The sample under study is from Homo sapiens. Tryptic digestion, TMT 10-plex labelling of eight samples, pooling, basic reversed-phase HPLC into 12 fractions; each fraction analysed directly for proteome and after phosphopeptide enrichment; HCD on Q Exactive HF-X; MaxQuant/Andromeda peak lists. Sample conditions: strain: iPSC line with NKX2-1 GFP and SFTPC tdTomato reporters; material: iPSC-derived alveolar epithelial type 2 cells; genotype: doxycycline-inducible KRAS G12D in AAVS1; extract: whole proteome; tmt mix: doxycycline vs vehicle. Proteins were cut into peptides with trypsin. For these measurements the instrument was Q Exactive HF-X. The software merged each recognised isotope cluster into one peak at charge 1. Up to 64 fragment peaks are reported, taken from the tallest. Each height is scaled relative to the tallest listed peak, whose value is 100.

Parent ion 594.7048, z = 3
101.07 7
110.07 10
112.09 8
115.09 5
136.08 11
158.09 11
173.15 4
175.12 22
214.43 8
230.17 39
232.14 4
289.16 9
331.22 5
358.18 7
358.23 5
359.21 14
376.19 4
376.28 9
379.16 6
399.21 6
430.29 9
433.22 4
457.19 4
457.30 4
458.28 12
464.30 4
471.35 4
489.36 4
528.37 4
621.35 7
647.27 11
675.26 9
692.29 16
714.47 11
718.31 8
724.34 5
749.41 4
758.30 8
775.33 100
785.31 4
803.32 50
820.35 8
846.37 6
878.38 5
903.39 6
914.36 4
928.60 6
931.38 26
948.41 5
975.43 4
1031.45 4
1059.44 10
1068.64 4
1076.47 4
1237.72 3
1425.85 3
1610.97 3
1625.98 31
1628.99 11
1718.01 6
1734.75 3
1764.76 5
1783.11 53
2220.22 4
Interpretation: K[TMT6plex]LGPTEGRPQLK[TMT6plex], fair, 80%
Marked peaks: immonium Q (101.07) | immonium R-NH3 (112.09) | whole tag (230.17) | y1 (376.28) | y6²⁺ (464.30) | b2 (471.35) | y2 (489.36) | b3 (528.37) | y4 (714.47) | b8 (1068.64) | y9-NH3 (1237.72)